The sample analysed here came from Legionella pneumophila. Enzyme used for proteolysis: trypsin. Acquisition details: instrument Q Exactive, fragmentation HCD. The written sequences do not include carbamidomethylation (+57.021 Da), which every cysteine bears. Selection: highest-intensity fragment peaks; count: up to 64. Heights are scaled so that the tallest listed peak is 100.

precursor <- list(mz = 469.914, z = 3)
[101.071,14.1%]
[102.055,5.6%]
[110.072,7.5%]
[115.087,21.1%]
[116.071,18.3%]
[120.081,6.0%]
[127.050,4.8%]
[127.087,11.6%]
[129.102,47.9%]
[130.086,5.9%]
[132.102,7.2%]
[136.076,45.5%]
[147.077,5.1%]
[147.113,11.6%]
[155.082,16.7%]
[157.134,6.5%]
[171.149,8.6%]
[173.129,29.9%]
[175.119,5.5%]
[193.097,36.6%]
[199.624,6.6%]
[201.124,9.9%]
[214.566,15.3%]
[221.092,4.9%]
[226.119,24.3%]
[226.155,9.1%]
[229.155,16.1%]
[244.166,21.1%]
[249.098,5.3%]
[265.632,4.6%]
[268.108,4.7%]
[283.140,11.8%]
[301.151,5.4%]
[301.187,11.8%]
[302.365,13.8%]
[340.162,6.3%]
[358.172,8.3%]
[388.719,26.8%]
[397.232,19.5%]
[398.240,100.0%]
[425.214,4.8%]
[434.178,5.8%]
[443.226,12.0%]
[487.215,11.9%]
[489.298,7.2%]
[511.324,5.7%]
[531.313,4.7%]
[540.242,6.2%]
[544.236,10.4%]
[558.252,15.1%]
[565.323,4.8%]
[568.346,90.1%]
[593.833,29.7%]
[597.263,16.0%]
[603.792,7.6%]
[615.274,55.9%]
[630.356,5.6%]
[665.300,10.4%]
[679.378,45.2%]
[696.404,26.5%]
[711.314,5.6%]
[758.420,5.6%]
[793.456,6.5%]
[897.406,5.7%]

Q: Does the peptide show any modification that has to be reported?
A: No.

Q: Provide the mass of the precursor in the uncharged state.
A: Taking the proton mass 1.00728 off the m/z and then multiplying by 3 gives 1406.720 Da.

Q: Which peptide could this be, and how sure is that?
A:
1. GDKGEAGPQGLPGPK - high, 99%

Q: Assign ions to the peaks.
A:
y1 147.113
y2 244.166
y3 301.187
y4 398.240
y4^2+ 199.624
y5 511.324
y6 568.346
y7 696.404
y8 793.456
y8^2+ 397.232
b3 301.151
b4 358.172
b5 487.215
b6 558.252
b7 615.274
b10 897.406
y1-H2O 129.102
y1-NH3 130.086
y2-H2O 226.155
y7-NH3 679.378
y8-NH3^2+ 388.719
b3-H2O 283.140
b4-H2O 340.162
b6-H2O 540.242
b7-H2O 597.263
internal GP-CO 127.087
internal GP 155.082
internal PQ 226.119
imm Q 101.071
imm E 102.055

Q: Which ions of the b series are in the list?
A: b3, b4, b5, b6, b7 and b10.

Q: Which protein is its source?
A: DUF1566 domain-containing protein (C3928_14070, A0A2S6EV79), residues 60 to 74 (shared; other genes: 2).

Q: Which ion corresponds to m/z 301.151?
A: That peak, m/z 301.151, is b3: the first 3 residues (GDK), charge 1+.

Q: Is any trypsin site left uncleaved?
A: 1 (after K3).